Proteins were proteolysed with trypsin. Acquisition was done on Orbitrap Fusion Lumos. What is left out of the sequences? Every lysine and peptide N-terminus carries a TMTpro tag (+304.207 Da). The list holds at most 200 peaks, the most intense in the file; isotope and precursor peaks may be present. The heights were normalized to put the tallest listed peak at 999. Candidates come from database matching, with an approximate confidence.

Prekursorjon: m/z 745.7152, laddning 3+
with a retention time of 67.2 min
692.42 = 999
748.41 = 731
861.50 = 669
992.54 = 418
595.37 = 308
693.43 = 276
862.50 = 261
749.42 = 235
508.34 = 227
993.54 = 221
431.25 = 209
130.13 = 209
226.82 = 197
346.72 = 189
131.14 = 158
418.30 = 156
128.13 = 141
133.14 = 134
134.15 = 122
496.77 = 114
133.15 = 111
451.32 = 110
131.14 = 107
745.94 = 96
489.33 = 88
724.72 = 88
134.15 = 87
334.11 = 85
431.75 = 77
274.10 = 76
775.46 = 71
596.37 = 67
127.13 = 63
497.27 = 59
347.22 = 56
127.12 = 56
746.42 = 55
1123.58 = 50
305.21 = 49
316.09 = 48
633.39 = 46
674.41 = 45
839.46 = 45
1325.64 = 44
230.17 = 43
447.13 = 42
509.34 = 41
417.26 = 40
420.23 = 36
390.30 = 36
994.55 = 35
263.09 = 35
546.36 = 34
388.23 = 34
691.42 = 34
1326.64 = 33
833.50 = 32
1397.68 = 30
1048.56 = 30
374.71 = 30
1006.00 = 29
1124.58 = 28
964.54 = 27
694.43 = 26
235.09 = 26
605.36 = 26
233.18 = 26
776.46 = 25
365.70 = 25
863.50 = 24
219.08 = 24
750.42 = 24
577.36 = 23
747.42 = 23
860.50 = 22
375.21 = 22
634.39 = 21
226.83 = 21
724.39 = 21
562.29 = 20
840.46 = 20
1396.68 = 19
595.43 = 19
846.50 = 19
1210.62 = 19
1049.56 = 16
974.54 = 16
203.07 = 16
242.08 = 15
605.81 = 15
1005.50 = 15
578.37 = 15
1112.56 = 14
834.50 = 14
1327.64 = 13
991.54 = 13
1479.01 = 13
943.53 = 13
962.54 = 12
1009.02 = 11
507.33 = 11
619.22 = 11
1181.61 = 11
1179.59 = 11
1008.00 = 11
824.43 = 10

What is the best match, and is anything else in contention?
IAGSDIMMSDAM(ox)PSGK - 0.99

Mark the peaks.
y1	451.32
y2	508.34
y3	595.37
y4	692.42
y4^2	346.72
y5	839.46
y5^2	420.23
y8	1112.56
b1	418.30
b2	489.33
b3	546.36
b4	633.39
b5	748.41
b6	861.50
b7	992.54
b8	1123.58
b9	1210.62
b10	1325.64
b11	1396.68
y3-H2O	577.36
y4-H2O	674.41
y5-CH4SO	775.46
y5-CH4SO^2	388.23
y6-CH4SO	846.50
y8-CH4SO	1048.56
y9-CH4SO	1179.59
b7-H2O	974.54
a1	390.30
a6	833.50
a7	964.54
int SD	203.07
int MS	219.08
int MM-CO	235.09
int MM	263.09
int SDA	274.10
int MSD-H2O	316.09
int MSD	334.11
cleaved tag	305.21
tag reporter	127.12
tag reporter	127.13
tag reporter	128.13
tag reporter	130.13
tag reporter	131.14
tag reporter	131.14
tag reporter	133.14
tag reporter	133.15
tag reporter	134.15
tag reporter	134.15
y4^2 13C	347.22
y2 13C	509.34
y3-H2O 13C	578.37
y3 13C	596.37
b4 13C	634.39
y4 13C	693.43
y4 13C2	694.43
b5 13C	749.42
b5 13C2	750.42
y5-CH4SO 13C	776.46
a6 13C	834.50
y5 13C	840.46
b6 13C	862.50
b6 13C2	863.50
b7 13C	993.54
b7 13C2	994.55
y8-CH4SO 13C	1049.56
b8 13C	1124.58
b10 13C	1326.64
b10 13C2	1327.64
b11 13C	1397.68

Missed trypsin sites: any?
No missed sites.

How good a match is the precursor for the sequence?
The calculated m/z comes out at 745.7153, for an error of -0.2 ppm.